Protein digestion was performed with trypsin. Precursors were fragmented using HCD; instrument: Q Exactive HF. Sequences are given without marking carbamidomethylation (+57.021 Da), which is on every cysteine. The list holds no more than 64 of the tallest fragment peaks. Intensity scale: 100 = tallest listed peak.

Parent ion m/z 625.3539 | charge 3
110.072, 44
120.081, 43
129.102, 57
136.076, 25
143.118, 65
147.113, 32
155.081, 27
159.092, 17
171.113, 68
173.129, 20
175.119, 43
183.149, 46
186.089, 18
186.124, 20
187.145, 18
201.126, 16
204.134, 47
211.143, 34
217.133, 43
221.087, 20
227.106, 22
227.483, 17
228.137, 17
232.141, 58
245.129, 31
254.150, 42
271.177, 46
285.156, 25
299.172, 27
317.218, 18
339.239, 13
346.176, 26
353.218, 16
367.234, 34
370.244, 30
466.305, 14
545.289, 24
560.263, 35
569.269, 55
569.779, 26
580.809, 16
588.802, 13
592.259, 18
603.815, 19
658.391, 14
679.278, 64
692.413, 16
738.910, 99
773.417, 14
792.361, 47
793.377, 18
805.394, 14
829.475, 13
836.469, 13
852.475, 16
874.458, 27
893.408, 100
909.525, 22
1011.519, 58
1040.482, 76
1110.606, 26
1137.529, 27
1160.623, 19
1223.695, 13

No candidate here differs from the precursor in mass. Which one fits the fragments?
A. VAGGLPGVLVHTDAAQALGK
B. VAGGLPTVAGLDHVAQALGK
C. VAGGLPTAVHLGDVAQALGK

The peptide is VAGGLPGVLVHTDAAQALGK (A). Matched b and y ions stand at 14 for A, 8 for B and 8 for C.

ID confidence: 99%
Fragment assignments:
147.11: y1
204.13: y2
317.22: y3
658.39: y7
773.42: y8
874.46: y9
1011.52: y10
1110.61: y11
1223.70: y12
738.91: y15 2+
852.48: y18 2+
171.11: b2
228.14: b3
285.16: b4
129.10: y1-H2O
186.12: y2-H2O
370.24: y4-H2O
143.12: a2
186.09: internal AGG
254.15: internal PGV
299.17: internal AGGL
367.23: internal LPGV
466.31: internal PGVLV
110.07: H immonium